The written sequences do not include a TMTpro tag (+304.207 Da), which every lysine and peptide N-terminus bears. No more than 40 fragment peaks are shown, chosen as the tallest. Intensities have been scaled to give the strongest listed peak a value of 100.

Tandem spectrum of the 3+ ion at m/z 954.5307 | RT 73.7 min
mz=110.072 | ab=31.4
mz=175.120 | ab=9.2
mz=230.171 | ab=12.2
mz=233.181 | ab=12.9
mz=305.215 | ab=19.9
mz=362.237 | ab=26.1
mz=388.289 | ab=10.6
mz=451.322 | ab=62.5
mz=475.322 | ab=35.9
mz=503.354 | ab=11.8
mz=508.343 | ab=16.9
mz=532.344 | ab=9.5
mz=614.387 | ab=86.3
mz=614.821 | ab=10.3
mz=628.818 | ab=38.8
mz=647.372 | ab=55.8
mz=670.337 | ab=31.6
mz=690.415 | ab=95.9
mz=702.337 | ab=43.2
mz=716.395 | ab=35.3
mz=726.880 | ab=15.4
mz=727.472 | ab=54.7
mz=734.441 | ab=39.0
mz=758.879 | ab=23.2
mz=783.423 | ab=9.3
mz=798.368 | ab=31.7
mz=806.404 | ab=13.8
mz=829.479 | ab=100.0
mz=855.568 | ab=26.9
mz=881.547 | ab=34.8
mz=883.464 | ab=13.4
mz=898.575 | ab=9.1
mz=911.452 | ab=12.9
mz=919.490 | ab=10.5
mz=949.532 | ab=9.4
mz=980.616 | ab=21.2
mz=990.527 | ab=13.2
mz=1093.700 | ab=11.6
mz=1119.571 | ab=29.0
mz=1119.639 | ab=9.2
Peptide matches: {"EEGWLAEHM(ox)LILGITNPEGK": "90%"}
PTMs: oxidation on M9
Elemental formula: C116[13C]14H207N27[15N]4O38S
Calculated monoisotopic mass: 2860.5290 Da
Share of listed intensity explained: 31%
From protein: Phosphoenolpyruvate carboxykinase, cytosolic [GTP] (Pck1, Q9Z2V4)
Position in protein: 257-276
Species: Mus musculus
Annotation:
- 451.322: y1
- 702.337: b9^2
- 734.441: y4
- 628.818: b8^2
- 110.072: imm H
- 1119.571: b7
- 758.879: b10^2
- 305.215: tag ion
- 508.343: y2
- 806.404: b4
- 990.527: b6
- 919.490: b5
- 949.532: y6
- 1119.639: y8

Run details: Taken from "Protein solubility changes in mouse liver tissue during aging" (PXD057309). This one is from Mus musculus. Enzyme used for proteolysis: trypsin. Instrument: Orbitrap Exploris 480; fragmentation: HCD.